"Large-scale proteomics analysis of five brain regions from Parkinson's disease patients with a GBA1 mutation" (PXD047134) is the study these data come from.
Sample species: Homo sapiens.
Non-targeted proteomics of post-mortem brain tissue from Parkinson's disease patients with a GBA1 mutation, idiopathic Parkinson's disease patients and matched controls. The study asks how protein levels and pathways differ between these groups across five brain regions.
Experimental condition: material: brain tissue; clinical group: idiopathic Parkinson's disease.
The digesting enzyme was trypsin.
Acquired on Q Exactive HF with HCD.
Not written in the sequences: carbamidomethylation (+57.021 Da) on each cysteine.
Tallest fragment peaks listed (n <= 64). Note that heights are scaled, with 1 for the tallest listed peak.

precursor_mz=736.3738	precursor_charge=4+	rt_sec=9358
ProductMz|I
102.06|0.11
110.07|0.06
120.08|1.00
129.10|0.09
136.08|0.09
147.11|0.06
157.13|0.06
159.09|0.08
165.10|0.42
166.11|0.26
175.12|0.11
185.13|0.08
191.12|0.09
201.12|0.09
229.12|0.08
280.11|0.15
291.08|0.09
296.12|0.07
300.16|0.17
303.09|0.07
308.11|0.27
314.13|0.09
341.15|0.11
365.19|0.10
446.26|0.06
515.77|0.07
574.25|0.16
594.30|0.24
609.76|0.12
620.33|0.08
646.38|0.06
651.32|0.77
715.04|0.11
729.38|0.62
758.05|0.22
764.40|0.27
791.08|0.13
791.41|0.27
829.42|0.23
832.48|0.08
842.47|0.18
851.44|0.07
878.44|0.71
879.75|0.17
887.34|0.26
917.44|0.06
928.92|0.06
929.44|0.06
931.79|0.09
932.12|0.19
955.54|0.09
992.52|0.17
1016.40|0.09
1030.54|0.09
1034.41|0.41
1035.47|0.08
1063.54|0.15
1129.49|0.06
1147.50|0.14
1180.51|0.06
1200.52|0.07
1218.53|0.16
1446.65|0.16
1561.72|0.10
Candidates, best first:
- ADLESESFRPNLSDPSELLLPDQIEK [high]
PTMs: none; Share of listed intensity explained: 25%; Backbone bonds with an ion: 7 of 25; Measured neutral mass: 2941.466 Da
Assignments:
ion	m/z
F immonium	120.08
y6	729.38
y7	842.47
b3	300.16
E immonium	102.06
internal PDQ	341.15
b14	1561.72
y6++	365.19
y8	955.54
y1-H2O	129.10
b9	1035.47
b17-H2O++	928.92
y1	147.11
Apparently also in the isolation window: TPDGTENGDFLALDLGGTNFR, charge 3, m/z 737.35; its peaks: y1 175.12, b3 314.13, y5 594.30, y6 651.32, y7 764.40, b9 887.34, y9 992.52, b10 1034.41, b11 1147.50, b12 1218.53, b14 1446.65